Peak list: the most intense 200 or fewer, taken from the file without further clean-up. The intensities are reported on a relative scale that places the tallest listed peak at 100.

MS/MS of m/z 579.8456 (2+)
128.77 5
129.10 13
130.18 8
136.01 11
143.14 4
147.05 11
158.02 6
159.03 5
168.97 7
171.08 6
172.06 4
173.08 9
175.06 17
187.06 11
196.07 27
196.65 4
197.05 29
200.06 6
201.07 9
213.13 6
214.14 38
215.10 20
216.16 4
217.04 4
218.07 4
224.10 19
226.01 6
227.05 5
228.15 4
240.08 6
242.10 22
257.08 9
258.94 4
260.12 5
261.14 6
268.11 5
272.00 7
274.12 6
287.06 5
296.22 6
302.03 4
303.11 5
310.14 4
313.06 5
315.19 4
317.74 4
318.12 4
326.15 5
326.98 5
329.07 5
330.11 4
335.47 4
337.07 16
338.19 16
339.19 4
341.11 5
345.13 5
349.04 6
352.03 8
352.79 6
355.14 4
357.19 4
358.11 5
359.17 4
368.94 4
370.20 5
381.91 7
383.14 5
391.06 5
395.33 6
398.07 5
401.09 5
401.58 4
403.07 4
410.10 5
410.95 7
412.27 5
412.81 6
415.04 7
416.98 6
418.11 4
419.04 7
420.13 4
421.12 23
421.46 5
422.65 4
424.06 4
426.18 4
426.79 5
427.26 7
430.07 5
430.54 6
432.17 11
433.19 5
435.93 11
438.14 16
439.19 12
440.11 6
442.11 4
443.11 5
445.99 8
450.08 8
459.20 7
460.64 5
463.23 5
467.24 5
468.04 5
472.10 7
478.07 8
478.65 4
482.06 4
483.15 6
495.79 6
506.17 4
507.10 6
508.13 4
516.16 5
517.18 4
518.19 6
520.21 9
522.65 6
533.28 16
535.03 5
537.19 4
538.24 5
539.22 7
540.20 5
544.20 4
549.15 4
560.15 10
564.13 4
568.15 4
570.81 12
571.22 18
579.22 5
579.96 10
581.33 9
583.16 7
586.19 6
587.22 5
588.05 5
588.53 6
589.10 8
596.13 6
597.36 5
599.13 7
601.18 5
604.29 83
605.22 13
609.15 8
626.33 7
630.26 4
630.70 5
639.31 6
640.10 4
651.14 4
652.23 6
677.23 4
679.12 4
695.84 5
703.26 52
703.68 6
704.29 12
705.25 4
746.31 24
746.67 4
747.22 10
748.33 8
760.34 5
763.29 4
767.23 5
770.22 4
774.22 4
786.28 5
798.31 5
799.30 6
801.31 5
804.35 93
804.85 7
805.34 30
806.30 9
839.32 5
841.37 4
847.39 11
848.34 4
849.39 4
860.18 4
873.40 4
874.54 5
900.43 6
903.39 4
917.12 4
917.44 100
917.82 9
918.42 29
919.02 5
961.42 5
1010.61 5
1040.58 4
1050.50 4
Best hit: QIITVATSAVR
Certainty: near certain
Molecular formula: C50H91N15O16
Precursor error: -0.2 ppm
Cleavages seen: 9 of 10
Protein's organism: Trichodesmium erythraeum
What each peak is: y(1) 175.06 | y(2) 274.12 | y(3) 345.13 | y(4) 432.17 | y(5) 533.28 | y(6) 604.29 | y(7) 703.26 | y(8) 804.35 | y(9) 917.44 | b(2) 242.10 | b(3) 355.14 | b(6) 626.33 | y(2)-NH3 257.08 | b(2)-H2O 224.10 | b(4)-H2O 438.14 | b(5)-NH3 538.24 | a(2) 214.14 | precursor-H2O 2+ 570.81 | y(6) isotope 605.22

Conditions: The analysed material came from Trichodesmium erythraeum IMS101. Proteins extracted, embedded in polyacrylamide tube gel, reduced, alkylated, trypsin digested, peptides extracted; label-free LC-MS/MS on Orbitrap Fusion. Experimental condition: strain: IMS101. Protein cleavage by trypsin. Data acquired on Orbitrap Fusion. Fragments were measured at unit resolution, so match them within 0.5 m/z.